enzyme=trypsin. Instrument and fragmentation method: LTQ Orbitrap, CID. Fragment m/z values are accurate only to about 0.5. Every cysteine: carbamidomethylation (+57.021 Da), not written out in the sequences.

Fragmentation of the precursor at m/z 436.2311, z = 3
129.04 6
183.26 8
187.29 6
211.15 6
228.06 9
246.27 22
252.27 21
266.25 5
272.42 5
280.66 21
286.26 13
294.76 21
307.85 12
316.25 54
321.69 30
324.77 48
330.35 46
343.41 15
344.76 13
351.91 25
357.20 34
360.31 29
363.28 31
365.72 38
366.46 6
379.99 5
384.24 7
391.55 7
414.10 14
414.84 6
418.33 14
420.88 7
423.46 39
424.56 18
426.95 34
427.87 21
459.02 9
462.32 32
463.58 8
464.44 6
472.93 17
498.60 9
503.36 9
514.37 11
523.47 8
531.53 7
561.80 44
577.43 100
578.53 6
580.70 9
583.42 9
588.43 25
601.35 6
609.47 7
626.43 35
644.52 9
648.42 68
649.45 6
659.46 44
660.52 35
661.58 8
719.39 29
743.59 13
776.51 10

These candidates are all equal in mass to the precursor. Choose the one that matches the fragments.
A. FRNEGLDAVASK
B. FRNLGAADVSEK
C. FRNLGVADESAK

Result: B, FRNLGAADVSEK. Ion types: b and y; matched: 3 for A, 19 for B and 10 for C.

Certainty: near certain
Interpreted peaks: 266.25 -> b4++, 286.26 -> b2-H2O+, 294.76 -> b5++, 324.77 -> y6++, 330.35 -> b6++, 360.31 -> y7++, 363.28 -> y3+, 365.72 -> b7++, 418.33 -> b3+, 423.46 -> b8++, 462.32 -> y4+, 472.93 -> b9++, 503.36 -> a4+, 514.37 -> b4-NH3+, 531.53 -> b4+, 577.43 -> y5+, 578.53 -> y5+ 13C, 580.70 -> y11++ or b11++, 588.43 -> b5+, 648.42 -> y6+, 649.45 -> y6+ 13C, 659.46 -> b6+, 719.39 -> y7+, 776.51 -> y8+